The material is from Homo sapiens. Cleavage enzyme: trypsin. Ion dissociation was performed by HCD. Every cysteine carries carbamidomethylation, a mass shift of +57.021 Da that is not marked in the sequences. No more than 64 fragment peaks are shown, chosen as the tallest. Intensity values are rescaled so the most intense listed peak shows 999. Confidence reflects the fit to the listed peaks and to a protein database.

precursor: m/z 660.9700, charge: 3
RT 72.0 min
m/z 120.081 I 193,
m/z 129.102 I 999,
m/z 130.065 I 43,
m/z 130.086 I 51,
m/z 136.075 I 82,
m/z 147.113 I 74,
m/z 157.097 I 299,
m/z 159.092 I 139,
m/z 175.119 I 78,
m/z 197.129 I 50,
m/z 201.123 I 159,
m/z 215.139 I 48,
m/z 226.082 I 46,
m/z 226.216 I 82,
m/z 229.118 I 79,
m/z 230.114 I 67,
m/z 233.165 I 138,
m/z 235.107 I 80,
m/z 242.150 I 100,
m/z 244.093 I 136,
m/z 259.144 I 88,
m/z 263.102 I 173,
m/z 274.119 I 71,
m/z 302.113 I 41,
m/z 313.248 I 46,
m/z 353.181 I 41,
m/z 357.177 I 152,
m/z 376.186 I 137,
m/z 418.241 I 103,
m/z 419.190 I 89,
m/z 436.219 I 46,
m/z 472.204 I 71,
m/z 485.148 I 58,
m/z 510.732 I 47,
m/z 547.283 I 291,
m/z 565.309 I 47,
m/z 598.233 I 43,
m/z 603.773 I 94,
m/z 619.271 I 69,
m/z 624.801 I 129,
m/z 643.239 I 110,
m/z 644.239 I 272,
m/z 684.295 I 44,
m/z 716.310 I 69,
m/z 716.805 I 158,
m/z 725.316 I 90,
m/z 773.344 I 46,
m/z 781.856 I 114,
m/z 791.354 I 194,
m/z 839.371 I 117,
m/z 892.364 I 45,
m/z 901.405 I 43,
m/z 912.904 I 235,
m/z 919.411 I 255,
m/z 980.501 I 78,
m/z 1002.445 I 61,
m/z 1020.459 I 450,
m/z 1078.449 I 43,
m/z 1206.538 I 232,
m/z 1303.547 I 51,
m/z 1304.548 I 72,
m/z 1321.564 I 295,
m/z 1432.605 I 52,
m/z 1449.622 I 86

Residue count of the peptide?
Peptide length = 15 residues.

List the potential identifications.
1. [+43.0058]-IFDLQDWTQEDERDK - confident

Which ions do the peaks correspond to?
120.081 immonium F, 129.102 a1, 130.086 y1-NH3, 147.113 y1, 157.097 b1, 159.092 immonium W, 201.123 DL-CO internal, 229.118 DL internal, 230.114 TQ internal, 235.107 FD-CO internal, 242.150 LQ internal, 244.093 QD internal, 263.102 FD internal, 274.119 DW-CO internal, 302.113 DW internal, 357.177 DLQ internal, 376.186 FDL internal, 418.241 y3, 419.190 b3, 472.204 DLQD internal, 510.732 y8²⁺, 547.283 y4, 603.773 y9²⁺, 716.310 y11-H2O²⁺, 716.805 y11-NH3²⁺, 725.316 y11²⁺, 773.344 y6-H2O, 781.856 y12²⁺, 791.354 y6, 839.371 y13²⁺, 901.405 y7-H2O, 912.904 y14²⁺, 919.411 y7, 1002.445 y8-H2O, 1020.459 y8, 1206.538 y9, 1303.547 y10-H2O, 1304.548 y10-NH3, 1321.564 y10, 1432.605 y11-NH3, 1449.622 y11

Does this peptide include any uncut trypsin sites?
Cleavage was missed after R13, for a total of 1.